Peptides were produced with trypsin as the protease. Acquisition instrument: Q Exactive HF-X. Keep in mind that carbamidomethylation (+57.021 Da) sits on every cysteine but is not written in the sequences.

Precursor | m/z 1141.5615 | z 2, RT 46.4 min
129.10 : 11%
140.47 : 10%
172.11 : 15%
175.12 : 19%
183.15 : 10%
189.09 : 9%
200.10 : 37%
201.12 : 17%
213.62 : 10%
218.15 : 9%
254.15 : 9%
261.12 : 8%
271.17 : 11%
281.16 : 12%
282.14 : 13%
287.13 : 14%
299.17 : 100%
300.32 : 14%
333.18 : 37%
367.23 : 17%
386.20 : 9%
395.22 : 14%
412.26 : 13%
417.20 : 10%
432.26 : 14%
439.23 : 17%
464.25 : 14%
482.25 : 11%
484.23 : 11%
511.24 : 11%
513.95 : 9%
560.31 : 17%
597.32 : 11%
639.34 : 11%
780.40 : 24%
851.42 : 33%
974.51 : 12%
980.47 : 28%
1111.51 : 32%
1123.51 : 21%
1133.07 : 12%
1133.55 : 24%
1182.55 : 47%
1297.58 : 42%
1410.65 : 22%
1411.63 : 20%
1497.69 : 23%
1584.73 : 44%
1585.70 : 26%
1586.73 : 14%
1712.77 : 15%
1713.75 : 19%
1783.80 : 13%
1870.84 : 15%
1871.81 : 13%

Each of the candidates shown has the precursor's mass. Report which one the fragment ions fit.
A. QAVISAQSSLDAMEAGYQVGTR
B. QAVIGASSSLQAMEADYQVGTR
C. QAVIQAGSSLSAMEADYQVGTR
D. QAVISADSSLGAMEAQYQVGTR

A; QAVISAQSSLDAMEAGYQVGTR. The b and y ion matches total 19 for A, 8 for B, 8 for C and 12 for D.

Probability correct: 0.99
Assigned peaks:
a_2	172.11
y_1	175.12
b_2	200.10
int IS	201.12
a_3	271.17
b_3-H2O	281.16
b_3-NH3	282.14
int SAQ	287.13
b_3	299.17
y_3	333.18
int QVGT	386.20
b_4-NH3	395.22
b_4	412.26
y_4	432.26
b_5-NH3	482.25
y_5	560.31
y_7	780.40
y_8	851.42
y_9	980.47
y_10	1111.51
y_11	1182.55
y_12	1297.58
y_13	1410.65
y_14	1497.69
y_15	1584.73
y_16	1712.77
y_17	1783.80
y_18	1870.84